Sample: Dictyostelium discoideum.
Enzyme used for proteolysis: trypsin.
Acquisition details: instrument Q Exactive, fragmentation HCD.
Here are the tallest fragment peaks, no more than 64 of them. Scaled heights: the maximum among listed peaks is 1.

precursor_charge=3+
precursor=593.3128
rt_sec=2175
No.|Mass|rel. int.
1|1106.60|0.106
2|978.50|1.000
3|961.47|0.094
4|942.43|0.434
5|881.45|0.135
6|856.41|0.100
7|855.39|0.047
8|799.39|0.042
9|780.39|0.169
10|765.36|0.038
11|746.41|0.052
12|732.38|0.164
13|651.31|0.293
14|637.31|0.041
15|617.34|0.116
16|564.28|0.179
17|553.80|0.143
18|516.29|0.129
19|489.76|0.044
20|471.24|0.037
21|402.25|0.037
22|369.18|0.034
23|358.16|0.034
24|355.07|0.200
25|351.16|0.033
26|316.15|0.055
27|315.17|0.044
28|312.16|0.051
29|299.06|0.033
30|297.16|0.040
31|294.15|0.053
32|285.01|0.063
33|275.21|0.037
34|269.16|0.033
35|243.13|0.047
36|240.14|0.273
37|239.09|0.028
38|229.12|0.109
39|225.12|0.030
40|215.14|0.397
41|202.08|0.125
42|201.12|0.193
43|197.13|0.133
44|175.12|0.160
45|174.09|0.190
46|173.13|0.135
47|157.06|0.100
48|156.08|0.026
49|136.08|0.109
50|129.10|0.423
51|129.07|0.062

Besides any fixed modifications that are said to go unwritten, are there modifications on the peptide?
No.

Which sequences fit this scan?
NSLDIEKPTYTNLNR
P(correct): 99%
Could also be: nothing close

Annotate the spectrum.
y1 = 175.12 | y3 = 402.25 | y4 = 516.29 | y5 = 617.34 | y7 = 881.45 | y8 = 978.50 | y8 2+ = 489.76 | y9 = 1106.60 | y9 2+ = 553.80 | y12 2+ = 732.38 | b2 = 202.08 | b3 = 315.17 | y8-NH3 = 961.47 | b3-H2O = 297.16 | a2 = 174.09 | int. SL-CO = 173.13 | int. SL = 201.12 | int. IE-CO = 215.14 | int. IE-H2O = 225.12 | int. LD = 229.12 | int. IE = 243.13 | int. SLD = 316.15 | int. DIE = 358.16 | Imm-Y = 136.08

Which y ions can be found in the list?
y1, y3, y4, y5, y7, y8, y9 and y12.

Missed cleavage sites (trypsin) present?
Missed cleavages: none.

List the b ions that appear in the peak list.
b2 and b3.